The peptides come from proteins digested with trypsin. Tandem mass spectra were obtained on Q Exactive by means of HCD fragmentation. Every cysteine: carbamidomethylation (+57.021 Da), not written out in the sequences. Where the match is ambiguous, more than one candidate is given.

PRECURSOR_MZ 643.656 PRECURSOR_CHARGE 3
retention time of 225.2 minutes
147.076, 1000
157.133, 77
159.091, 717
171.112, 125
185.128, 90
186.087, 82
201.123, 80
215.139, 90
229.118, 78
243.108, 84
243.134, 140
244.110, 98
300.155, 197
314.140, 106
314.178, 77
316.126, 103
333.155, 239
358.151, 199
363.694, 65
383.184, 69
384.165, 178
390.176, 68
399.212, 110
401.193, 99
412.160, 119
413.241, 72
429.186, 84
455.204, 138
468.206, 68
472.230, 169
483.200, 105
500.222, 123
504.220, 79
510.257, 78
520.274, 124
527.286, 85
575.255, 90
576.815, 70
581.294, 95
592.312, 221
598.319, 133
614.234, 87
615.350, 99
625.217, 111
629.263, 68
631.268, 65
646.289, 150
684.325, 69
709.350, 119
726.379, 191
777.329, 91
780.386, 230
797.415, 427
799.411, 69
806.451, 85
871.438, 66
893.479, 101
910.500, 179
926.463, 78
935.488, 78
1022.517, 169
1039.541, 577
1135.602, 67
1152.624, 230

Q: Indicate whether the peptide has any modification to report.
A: None to report.

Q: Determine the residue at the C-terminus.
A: That is glutamine (Q).

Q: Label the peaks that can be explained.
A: {"147.076": "y1+", "157.133": "int AL-CO", "159.091": "imm. W", "171.112": "b2+", "185.128": "int AL", "186.087": "int NA", "215.139": "int EL-CO", "243.108": "int ANG", "243.134": "int EL", "244.110": "int GW", "300.155": "b3+", "316.126": "y2-NH3+", "333.155": "y2+", "358.151": "int NGW", "390.176": "y3+", "413.241": "b4+", "429.186": "int ANGW", "504.220": "y4+", "510.257": "b5-NH3+", "527.286": "b5+", "575.255": "y5+", "581.294": "b6-NH3+", "598.319": "b6+", "629.263": "y6-NH3+", "646.289": "y6+", "709.350": "b7-NH3+", "726.379": "b7+", "777.329": "y7+", "780.386": "b8-NH3+", "797.415": "b8+", "893.479": "b9-NH3+", "910.500": "b9+", "1022.517": "b10-NH3+", "1039.541": "b10+", "1135.602": "b11-NH3+", "1152.624": "b11+"}

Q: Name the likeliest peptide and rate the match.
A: LGELNAQALELMAANGWQ
Reliability: confident, 99%
Close rivals: -

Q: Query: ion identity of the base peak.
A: Peak m/z 147.076 -> y1+: the last residue (Q), charge 1+.

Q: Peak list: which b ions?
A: b2, b3, b4, b5, b6, b7, b8, b9, b10 and b11.

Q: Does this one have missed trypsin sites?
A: Missed cleavages: none.

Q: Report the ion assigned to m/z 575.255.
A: m/z 575.255 is y5+: the last 5 residues (ANGWQ), charge 1+.